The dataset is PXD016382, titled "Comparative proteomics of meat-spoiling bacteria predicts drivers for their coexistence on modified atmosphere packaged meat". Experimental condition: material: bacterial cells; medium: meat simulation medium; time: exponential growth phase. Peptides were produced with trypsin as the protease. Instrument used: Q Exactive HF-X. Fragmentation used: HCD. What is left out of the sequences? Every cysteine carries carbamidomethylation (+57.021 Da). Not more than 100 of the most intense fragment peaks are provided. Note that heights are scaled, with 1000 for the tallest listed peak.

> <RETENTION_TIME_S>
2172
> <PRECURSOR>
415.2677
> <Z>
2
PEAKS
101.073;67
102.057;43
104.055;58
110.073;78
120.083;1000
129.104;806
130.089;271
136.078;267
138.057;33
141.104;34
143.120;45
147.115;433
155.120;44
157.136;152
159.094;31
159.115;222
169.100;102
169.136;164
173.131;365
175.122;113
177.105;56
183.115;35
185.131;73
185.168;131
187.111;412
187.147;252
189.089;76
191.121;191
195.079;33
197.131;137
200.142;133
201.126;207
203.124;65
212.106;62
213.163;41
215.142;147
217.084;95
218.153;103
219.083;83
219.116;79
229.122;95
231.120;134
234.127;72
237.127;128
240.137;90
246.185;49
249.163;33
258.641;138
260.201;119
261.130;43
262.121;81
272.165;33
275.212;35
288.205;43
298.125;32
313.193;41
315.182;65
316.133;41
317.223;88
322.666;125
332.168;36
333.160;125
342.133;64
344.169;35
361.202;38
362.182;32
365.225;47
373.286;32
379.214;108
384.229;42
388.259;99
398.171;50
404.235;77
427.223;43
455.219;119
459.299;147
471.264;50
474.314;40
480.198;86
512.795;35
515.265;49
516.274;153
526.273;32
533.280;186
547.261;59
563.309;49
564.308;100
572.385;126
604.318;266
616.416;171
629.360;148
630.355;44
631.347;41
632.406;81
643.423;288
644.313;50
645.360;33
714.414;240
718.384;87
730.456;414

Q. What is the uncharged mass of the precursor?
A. 828.521 Da, obtained as 2 × (m/z − 1.00728).

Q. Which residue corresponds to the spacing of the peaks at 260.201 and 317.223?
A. Delta = 57.022; match: glycine (G) (residue mass 57.021).

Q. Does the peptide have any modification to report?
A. None to report.

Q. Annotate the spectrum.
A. 147.115 = y1 | 260.201 = y2 | 317.223 = y3 | 388.259 = y4 | 459.299 = y5 | 572.385 = y6 | 643.423 = y7 | 730.456 = y8 | 187.111 = b2 | 129.104 = y1-H2O | 130.089 = y1-NH3 | 169.100 = b2-H2O | 240.137 = b3-H2O | 159.115 = a2 | 272.165 = SAL internal | 313.193 = LAAG internal

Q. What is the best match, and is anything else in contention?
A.
- VSALAAGIK 0.99

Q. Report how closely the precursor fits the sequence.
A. The theoretical m/z is 415.2607, which gives an error of +16.8 ppm.

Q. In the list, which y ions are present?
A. y1, y2, y3, y4, y5, y6, y7 and y8.

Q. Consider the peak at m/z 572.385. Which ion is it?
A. m/z 572.385 corresponds to y6, i.e. the last 6 residues (LAAGIK), charge 1+.

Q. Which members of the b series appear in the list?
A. b2.